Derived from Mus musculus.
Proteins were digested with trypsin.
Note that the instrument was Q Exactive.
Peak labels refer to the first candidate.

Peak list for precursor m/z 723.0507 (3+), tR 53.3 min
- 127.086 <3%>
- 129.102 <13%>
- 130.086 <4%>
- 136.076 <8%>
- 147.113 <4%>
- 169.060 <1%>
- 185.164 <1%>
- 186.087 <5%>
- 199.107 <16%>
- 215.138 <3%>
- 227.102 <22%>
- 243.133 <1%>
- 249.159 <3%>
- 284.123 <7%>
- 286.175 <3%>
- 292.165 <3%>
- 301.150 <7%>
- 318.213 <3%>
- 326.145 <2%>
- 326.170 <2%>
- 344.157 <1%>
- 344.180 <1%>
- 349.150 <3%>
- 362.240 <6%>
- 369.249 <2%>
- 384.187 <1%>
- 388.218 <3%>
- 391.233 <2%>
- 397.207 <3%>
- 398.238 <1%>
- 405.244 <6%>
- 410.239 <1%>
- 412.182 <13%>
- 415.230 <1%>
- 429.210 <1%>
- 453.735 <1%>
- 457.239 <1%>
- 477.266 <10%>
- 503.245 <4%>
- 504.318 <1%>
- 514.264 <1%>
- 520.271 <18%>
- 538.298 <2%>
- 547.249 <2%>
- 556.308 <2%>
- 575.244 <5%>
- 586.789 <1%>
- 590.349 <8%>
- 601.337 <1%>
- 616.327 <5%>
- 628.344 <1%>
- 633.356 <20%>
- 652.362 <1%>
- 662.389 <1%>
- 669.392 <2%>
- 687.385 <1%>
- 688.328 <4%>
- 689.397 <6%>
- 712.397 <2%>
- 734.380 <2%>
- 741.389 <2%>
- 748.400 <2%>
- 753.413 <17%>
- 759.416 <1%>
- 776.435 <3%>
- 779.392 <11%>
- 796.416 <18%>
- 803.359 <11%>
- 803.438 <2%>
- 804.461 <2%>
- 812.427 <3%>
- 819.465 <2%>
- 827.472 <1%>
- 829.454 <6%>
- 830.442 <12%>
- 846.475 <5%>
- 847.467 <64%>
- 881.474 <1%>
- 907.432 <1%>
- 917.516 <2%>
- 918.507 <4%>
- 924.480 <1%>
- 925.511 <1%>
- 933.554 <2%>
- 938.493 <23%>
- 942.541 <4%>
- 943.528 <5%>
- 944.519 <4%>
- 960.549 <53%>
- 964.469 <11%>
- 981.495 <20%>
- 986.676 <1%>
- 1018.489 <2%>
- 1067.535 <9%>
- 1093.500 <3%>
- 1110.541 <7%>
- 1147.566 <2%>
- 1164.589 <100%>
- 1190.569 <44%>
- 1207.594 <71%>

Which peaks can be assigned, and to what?
* 129.10 = y1-H2O
* 130.09 = y1-NH3
* 136.08 = imm Y
* 147.11 = y1
* 186.09 = int. NA
* 199.11 = int. PE-CO
* 227.10 = int. PE
* 284.12 = int. PEG
* 292.17 = b2
* 318.21 = y2
* 344.16 = int. NASA
* 349.15 = int. GQY
* 388.22 = y3-NH3
* 391.23 = b3
* 397.21 = int. IPEG
* 398.24 = int. VLNA
* 405.24 = y3
* 412.18 = int. PEGQ
* 415.23 = b8-H2O^2+
* 453.74 = y7-H2O^2+
* 503.25 = y4-NH3
* 504.32 = b4
* 520.27 = y4
* 575.24 = int. PEGQY
* 601.34 = b5-NH3
* 616.33 = y5-NH3
* 633.36 = y5
* 688.33 = int. PEGQYI
* 689.40 = b6
* 776.44 = b7
* 779.39 = y6-NH3
* 796.42 = y6
* 819.47 = a8
* 829.45 = b8-H2O
* 830.44 = b8-NH3
* 847.47 = b8
* 924.48 = y7
* 938.49 = y17^2+
* 942.54 = b9-H2O
* 943.53 = b9-NH3
* 960.55 = b9
* 964.47 = y8-NH3
* 981.50 = y8
* 1110.54 = y9
* 1190.57 = y10-NH3
* 1207.59 = y10

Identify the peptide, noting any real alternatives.
YKVLNASAIPEGQYIDSK[+43.0058]K - 90%

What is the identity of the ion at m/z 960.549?
For m/z 960.549, the assignment is b9: the first 9 residues (YKVLNASAI), charge 1+.

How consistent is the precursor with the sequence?
The computed m/z is 723.0513; the error is therefore -0.8 ppm.